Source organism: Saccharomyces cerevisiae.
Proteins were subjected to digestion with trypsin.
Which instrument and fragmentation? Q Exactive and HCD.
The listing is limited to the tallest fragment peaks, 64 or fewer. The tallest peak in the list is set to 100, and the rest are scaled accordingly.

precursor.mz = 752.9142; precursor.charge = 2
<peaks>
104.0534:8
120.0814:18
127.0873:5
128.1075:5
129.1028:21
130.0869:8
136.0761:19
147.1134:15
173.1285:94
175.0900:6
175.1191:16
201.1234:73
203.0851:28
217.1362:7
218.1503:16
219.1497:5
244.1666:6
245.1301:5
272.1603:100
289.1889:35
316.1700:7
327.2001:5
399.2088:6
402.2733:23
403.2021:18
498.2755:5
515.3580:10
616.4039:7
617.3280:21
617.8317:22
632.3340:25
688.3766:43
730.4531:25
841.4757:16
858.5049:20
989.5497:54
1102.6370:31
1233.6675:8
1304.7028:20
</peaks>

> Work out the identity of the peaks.
147.1134 y1+ +K; 218.1503 y2+ +A; 289.1889 y3+ +A; 402.2733 y4+ +I; 515.3580 y5+ +L; 616.4039 y6+ +T; 730.4531 y7+ +N; 858.5049 y8+ +Q; 989.5497 y9+ +M; 1102.6370 y10+ +L; 1233.6675 y11+ +M; 617.3280 y11++; 1304.7028 y12+ +A; 201.1234 b2+ +TV; 272.1603 b3+ +A; 403.2021 b4+ +M; 129.1028 y1-H2O+; 130.0869 y1-NH3+; 841.4757 y8-NH3+; 498.2755 b5-H2O+; 173.1285 a2+; 244.1666 a3+; 175.0900 internal AM-CO; 203.0851 internal AM; 217.1362 internal ML-CO; 245.1301 internal ML; 316.1700 internal AML; 104.0534 immonium M; 617.8317 y11++ isotope

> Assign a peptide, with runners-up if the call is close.
TVAMLMQNTLIAAK
Chance of being right: 99%

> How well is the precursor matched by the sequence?
The deviation from the calculated m/z of 752.9149 is -1.0 ppm.